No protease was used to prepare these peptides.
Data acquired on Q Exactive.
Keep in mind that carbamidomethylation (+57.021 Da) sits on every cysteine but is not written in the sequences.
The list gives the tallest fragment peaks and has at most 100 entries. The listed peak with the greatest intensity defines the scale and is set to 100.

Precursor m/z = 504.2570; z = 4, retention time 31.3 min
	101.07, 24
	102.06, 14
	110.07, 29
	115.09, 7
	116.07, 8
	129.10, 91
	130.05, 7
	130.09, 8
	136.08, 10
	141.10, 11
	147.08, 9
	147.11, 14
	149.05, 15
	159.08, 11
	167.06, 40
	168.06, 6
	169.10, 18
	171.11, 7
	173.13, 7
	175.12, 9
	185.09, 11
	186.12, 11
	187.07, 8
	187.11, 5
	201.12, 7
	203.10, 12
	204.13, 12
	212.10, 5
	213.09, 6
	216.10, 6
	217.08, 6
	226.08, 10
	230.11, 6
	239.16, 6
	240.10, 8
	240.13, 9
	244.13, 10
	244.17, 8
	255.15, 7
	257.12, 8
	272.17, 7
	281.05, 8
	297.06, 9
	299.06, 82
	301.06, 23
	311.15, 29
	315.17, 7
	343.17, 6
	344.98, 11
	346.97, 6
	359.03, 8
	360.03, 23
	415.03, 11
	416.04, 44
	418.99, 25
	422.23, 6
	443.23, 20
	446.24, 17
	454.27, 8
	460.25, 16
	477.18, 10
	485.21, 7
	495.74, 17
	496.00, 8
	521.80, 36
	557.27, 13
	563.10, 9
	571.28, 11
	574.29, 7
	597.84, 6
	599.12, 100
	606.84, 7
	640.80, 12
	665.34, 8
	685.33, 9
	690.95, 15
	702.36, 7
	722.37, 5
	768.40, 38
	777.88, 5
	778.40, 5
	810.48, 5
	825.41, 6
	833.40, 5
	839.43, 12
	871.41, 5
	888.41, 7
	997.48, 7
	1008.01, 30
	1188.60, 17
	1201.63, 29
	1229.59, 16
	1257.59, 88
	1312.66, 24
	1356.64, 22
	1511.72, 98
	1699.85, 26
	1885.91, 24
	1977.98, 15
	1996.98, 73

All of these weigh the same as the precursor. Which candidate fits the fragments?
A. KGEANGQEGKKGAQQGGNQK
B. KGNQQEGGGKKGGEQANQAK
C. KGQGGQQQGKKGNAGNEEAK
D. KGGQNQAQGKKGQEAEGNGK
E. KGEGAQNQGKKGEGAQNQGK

It's E: KGEGAQNQGKKGEGAQNQGK. For the b and y ions, the match counts are 11 for A, 8 for B, 3 for C, 4 for D and 18 for E.

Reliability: very high, 99%
Peak identities:
m/z 147.11: y1
m/z 204.13: y2
m/z 446.24: y4
m/z 574.29: y5
m/z 702.36: y7
m/z 888.41: y9
m/z 1201.63: y12
m/z 665.34: y13(2+)
m/z 722.37: y14(2+)
m/z 1699.85: y17
m/z 1885.91: y19
m/z 186.12: b2
m/z 315.17: b3
m/z 443.23: b5
m/z 571.28: b6
m/z 685.33: b7
m/z 343.17: b7(2+)
m/z 1312.66: b13
m/z 129.10: y1-H2O
m/z 130.09: y1-NH3
m/z 187.11: y2-NH3
m/z 557.27: y5-NH3
m/z 871.41: y9-NH3
m/z 777.88: y15-NH3(2+)
m/z 169.10: b2-NH3
m/z 833.40: b17-NH3(2+)
m/z 101.07: Imm-Q
m/z 102.06: Imm-E